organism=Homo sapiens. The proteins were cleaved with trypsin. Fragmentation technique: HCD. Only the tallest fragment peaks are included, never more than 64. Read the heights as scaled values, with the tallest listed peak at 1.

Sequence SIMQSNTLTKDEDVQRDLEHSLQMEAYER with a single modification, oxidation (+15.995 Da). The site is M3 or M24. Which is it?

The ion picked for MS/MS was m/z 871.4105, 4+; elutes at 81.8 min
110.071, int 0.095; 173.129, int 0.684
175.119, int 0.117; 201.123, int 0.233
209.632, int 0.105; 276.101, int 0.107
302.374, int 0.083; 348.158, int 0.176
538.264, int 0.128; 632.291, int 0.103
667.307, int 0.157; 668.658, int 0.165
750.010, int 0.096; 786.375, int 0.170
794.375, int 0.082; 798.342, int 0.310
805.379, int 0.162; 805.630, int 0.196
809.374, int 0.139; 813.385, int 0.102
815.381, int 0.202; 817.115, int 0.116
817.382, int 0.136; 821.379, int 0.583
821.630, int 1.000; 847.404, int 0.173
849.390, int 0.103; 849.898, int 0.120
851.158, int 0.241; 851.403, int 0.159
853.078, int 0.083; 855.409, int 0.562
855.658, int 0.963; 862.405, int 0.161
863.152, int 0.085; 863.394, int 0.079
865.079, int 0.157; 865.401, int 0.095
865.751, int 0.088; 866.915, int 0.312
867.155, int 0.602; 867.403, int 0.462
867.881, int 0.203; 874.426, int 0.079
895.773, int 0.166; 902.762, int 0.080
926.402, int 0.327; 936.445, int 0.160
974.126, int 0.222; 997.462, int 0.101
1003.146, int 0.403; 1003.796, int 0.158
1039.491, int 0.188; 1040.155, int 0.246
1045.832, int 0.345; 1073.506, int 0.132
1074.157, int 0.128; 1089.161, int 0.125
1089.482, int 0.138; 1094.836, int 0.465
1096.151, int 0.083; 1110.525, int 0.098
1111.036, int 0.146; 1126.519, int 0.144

The modification sits at M3, so the peptide is SIM[Oxidation]QSNTLTKDEDVQRDLEHSLQMEAYER. y7 at 926.402, y25+++ at 1003.146 and y26+++ at 1045.832 will fit M3 but will not fit M24.

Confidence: 0.99
Ions assigned:
821.630	y27++++ iso1
855.658	precursor-CH4SO++++ iso1
173.129	a2
867.155	precursor-NH3++++
821.379	y27++++
855.409	precursor-CH4SO++++
1094.836	y27+++
867.403	precursor-NH3++++ iso1
1003.146	y25+++
1045.832	y26+++
926.402	y7
866.915	precursor-H2O++++
798.342	y6
201.123	b2
974.126	y24+++
815.381	b21+++
1039.491	y8
348.158	b3
786.375	b20+++
895.773	b23+++
668.658	y16+++
667.307	y5
1111.036	b19++ iso1
1126.519	y9
538.264	y4
175.119	y1
276.101	int(M[Oxidation]Q)
632.291	y10++
1110.525	b19++
750.010	y18+++
110.071	Imm-H
853.078	b22+++